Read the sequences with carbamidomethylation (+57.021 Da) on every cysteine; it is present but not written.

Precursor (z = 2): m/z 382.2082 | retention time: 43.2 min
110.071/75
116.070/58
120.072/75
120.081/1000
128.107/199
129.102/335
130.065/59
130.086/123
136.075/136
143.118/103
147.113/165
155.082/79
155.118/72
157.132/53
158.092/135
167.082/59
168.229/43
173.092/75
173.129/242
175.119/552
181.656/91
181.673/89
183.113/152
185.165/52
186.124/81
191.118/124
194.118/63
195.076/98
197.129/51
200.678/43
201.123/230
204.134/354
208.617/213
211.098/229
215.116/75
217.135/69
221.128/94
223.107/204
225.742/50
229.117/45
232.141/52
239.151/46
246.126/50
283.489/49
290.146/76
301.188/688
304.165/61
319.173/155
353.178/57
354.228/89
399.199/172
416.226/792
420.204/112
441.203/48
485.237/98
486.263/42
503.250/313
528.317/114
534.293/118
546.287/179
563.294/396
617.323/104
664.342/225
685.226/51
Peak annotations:
  175.119 y1 +R
  232.141 y2 +G
  319.173 y3 +S
  416.226 y4 +P
  208.617 y4++
  563.294 y5 +F
  664.342 y6 +T
  201.123 b2 +VT
  158.092 y1-NH3
  215.116 y2-NH3
  399.199 y4-NH3
  183.113 b2-H2O
  173.129 a2
  120.081 imm(F)
Best candidate: VTFPSGR
Match probability: 0.99
Formula: C34H54N10O10; Calculated mass: 762.4024 Da; Precursor error: -0.8 ppm; Backbone bonds with an ion: 6 of 6; Protein match: DNA ligase D polymerase domain-containing protein (Rv3730c, O69697); Residues: 90-96; Organism: Mycobacterium tuberculosis; Neutral mass: 762.402 Da; Residues whose order the peaks leave open: none

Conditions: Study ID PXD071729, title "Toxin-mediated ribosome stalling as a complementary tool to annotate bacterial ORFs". Species: Mycobacterium tuberculosis H37Rv. Proteins were proteolysed with trypsin. MS used: Orbitrap Eclipse.